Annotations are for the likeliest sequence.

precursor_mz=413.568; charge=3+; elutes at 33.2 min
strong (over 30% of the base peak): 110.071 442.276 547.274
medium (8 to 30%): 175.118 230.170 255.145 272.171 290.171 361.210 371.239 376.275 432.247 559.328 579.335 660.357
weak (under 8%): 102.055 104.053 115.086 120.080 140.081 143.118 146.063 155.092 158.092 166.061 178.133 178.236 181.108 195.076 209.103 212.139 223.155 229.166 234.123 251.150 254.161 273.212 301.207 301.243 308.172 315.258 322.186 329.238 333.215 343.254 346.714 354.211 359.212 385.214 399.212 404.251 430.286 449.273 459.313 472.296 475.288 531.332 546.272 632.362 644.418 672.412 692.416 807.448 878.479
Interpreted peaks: 175.118 y1 +R, 272.171 y2 +P, 371.239 y3 +V, 442.276 y4 +A, 579.335 y5 +H, 290.171 y5++, 692.416 y6 +L, 346.714 y6++, 807.448 y7 +D, 878.479 y8 +A, 361.210 b1 +(tmt)-M, 432.247 b2 +A, 547.274 b3 +D, 660.357 b4 +L, 399.212 b5++ +H, 158.092 y1-NH3, 254.161 y2-H2O, 255.145 y2-NH3, 354.211 y3-NH3, 333.215 a1, 404.251 a2, 632.362 a4, 181.108 internal HA-CO, 209.103 internal HA, 223.155 internal LH-CO, 251.150 internal LH, 308.172 internal HAV, 322.186 internal LHA, 104.053 imm(M), 110.071 imm(H), 230.170 intact tag
Possible peptides:
1. (tmt)-MADLHAVPR	0.99
Calculated monoisotopic mass: 1237.6804 Da
Intensity explained: 81%
Bond coverage: 8 of 8
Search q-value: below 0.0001
Protein: Amidohydrolase-related domain-containing protein (DPYSL3, A0ABI7Z0G8)
Organism: Felis catus
Neutral mass: 1237.682 Da
Residues the ladder does not order: none

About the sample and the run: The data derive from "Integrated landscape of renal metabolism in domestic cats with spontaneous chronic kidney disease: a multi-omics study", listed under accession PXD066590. Source organism: Felis catus. Sample details: material: kidney cortex. The proteins were cleaved with trypsin. The mass spectrometer was Orbitrap Fusion Lumos.